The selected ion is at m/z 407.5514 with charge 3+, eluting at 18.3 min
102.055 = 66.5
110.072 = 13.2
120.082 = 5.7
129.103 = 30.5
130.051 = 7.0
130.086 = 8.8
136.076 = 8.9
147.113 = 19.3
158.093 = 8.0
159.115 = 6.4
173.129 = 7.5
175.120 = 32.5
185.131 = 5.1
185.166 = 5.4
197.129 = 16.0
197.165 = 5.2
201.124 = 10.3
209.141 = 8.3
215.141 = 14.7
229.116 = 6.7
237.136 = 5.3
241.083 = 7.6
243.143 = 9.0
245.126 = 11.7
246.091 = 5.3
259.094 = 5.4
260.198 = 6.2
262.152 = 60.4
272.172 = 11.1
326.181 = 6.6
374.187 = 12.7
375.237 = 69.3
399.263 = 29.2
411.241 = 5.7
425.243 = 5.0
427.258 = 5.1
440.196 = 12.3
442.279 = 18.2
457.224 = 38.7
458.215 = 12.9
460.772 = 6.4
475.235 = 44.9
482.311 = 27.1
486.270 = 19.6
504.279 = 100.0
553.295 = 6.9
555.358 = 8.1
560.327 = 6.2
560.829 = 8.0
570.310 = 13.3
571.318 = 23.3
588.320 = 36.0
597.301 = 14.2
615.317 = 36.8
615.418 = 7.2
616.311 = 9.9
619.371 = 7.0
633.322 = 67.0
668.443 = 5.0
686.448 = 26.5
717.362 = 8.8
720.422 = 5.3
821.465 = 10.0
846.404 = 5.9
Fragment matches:
| m/z | ion |
|---|---|
| 102.055 | immonium E |
| 158.093 | y1-NH3 |
| 173.129 | internal LS-CO |
| 175.120 | y1 |
| 197.129 | internal TL-H2O |
| 201.124 | internal LS |
| 215.141 | internal TL |
| 229.116 | b4-H2O 2+ |
| 241.083 | internal EE-H2O |
| 243.143 | b2 |
| 245.126 | y2-NH3 |
| 246.091 | internal NM |
| 259.094 | internal EE |
| 262.152 | y2 |
| 374.187 | b3 |
| 375.237 | y3 |
| 457.224 | b4-H2O |
| 475.235 | b4 |
| 486.270 | y4-H2O |
| 504.279 | y4 |
| 560.327 | a5 |
| 570.310 | b5-H2O |
| 588.320 | b5 |
| 615.317 | y5-H2O |
| 633.322 | y5 |
| 717.362 | b6 |
| 846.404 | b7 |
Rank 1: KNMTLEELSR - 0.50; else KNMTIEELSR - 0.50
The sequence fits with Ile and with Leu.
Observed mass: 1219.632 Da

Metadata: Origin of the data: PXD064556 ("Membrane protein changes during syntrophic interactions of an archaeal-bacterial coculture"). Organisms in this study: Nitratidesulfovibrio vulgaris str. Hildenborough and Methanococcus maripaludis S2. Sample details: material: whole cells; medium: CCMA medium, anaerobic, 37 °C; time: stationary phase. The protease here was trypsin. Mass spectrometer Orbitrap Exploris 480, fragmentation HCD.